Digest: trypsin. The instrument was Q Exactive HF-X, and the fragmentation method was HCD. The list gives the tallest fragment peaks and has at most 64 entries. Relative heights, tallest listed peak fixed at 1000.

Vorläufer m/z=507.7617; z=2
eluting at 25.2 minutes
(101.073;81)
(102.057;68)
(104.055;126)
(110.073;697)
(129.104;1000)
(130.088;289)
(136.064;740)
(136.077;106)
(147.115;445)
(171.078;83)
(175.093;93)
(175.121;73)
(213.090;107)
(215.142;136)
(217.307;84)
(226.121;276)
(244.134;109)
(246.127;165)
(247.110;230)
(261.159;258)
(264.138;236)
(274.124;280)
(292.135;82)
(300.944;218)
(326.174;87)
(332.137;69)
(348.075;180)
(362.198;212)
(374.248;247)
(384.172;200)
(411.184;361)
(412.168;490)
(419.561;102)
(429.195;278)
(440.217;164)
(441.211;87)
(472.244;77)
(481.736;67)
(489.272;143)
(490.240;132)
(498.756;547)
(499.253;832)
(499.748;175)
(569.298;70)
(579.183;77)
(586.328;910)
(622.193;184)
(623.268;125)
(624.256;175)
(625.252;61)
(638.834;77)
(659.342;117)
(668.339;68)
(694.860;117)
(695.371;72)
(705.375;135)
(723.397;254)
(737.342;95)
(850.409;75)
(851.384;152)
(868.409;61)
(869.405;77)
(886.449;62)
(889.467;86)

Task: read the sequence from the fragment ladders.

The precursor m/z of 507.7617 at charge 2+ translates to a neutral mass of 1013.509 Da.

y ions read from the C-terminal end; the starting point is water plus a proton (19.018):
y1 147.115: +128.097 = K
y2 261.159: +114.044 = N
y3 374.248: +113.089 = L/I
y4 489.272: +115.024 = D
y5 586.328: +97.056 = P
y6 723.397: +137.069 = H
y7 886.449: +163.052 = Y
What is left from the last y ion to MH+: 128.07 = Q

The b ladder begins at 1.007 (a proton) and is read from the N-terminus:
b2 292.135: +291.128 = a gap that fits Q + Y (order open)
b3 429.195: +137.060 = H
b 868.409: +439.214 = a gap, not read here
Gap between the last b ion and the whole peptide (MH+, less water): 128.10 = K

Match: QYHPDINK, calculated mass 1013.493 Da. Telling L from I takes more than these masses.

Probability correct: 0.99
Assigned peaks: a1+ (101.073) | imm(H) (110.073) | y1-H2O+ (129.104) | y1-NH3+ (130.088) | imm(Y) (136.077) | y1+ (147.115) | int PD (213.090) | y2-NH3+ (244.134) | y2+ (261.159) | a2+ (264.138) | b2-H2O+ (274.124) | b2+ (292.135) | int PDI (326.174) | y6++ (362.198) | y3+ (374.248) | b3-H2O+ (411.184) | b3-NH3+ (412.168) | b3+ (429.195) | int PDIN (440.217) | y4-NH3+ (472.244) | y4+ (489.272) | precursor-H2O++ (498.756) | precursor-NH3++ (499.253) | y5-NH3+ (569.298) | y5+ (586.328) | b5-H2O+ (623.268) | b5-NH3+ (624.256) | y6-H2O+ (705.375) | y6+ (723.397) | b6-NH3+ (737.342) | b7-NH3+ (851.384) | b7+ (868.409) | y7+ (886.449)